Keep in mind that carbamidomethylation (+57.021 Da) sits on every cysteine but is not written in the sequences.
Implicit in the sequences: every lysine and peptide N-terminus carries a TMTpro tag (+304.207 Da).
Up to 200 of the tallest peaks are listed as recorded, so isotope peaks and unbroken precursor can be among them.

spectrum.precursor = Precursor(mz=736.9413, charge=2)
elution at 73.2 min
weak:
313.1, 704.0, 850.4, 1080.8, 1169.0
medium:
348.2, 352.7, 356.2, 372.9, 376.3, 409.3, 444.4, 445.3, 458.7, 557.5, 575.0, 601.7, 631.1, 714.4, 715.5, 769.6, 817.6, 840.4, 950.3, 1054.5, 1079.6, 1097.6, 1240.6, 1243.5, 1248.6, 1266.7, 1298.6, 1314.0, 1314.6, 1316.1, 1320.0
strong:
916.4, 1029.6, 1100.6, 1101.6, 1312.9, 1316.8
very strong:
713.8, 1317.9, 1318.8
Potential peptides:
* AT[Formyl]QALVLAPTR 85%
Modifications: formylation on T2
Calculated mass: 1471.8683 Da
Mass error: -0.2 ppm
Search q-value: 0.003
Precursor neutral mass: 1471.868 Da
Residues the ladder does not order: T2-Q3, P9-T10
Fragment assignments:
348.2 a1
356.2 y3-NH3
372.9 y3
376.3 b1
444.4 y4
445.3 y4 isotope
557.5 y5
769.6 y7
817.6 b5
840.4 y8
916.4 b6
1029.6 b7
1079.6 y10-H2O
1097.6 y10
1100.6 b8
1101.6 b8 isotope
1298.6 b10

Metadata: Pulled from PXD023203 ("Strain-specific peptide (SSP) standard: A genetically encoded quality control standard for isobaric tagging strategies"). Sample origin: Mus musculus. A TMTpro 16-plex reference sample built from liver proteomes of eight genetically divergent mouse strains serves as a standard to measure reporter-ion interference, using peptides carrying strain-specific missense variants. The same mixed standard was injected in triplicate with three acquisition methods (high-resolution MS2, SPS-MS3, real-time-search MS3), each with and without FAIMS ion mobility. Recorded for this sample: material: liver; mixed channels: liver from 8 mouse strains (129S1/SvImJ, A/J, C57BL/6J, CAST/EiJ, NOD/ShiLtJ, NZO/HlLtJ, PWK/PhJ, WSB/EiJ). The digestion used trypsin. Instrument: Orbitrap Eclipse; fragmentation: CID. Fragment tolerance: 0.5 m/z.